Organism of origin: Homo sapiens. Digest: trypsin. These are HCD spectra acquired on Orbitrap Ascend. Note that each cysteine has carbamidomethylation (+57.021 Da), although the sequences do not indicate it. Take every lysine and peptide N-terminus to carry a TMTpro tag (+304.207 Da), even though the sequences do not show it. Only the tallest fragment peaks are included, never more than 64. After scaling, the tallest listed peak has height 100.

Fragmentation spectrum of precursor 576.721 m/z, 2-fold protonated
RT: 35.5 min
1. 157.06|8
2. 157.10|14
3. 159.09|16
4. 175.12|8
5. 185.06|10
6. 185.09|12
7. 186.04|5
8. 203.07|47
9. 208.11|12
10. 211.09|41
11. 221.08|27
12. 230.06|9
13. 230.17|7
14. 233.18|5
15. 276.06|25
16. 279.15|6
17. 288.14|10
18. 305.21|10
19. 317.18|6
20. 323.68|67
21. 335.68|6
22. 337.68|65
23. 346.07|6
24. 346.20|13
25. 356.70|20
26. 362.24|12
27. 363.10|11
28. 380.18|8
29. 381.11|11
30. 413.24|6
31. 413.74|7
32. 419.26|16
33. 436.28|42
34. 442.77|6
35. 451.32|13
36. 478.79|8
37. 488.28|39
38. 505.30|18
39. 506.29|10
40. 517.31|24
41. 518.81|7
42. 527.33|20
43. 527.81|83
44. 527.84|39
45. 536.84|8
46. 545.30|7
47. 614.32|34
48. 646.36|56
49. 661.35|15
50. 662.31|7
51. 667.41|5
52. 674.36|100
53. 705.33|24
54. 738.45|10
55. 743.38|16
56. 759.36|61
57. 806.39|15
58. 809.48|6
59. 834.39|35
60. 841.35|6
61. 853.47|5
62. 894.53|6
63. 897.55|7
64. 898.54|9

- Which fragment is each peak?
  674.36: b4-98
203.07: y2-18
488.28: b3-98
834.39: b5-98
221.08: y2
419.26: b2
159.09: Imm-W
362.24: b1
381.11: y3
363.10: y3-18
305.21: intact tag

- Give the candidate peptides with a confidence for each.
  GGS[+79.9663]WCDS
Match probability: 0.99

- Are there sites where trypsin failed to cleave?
  No.

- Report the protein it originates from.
  PRKCA-binding protein (PICK1, Q9NRD5), residues 409 to 415.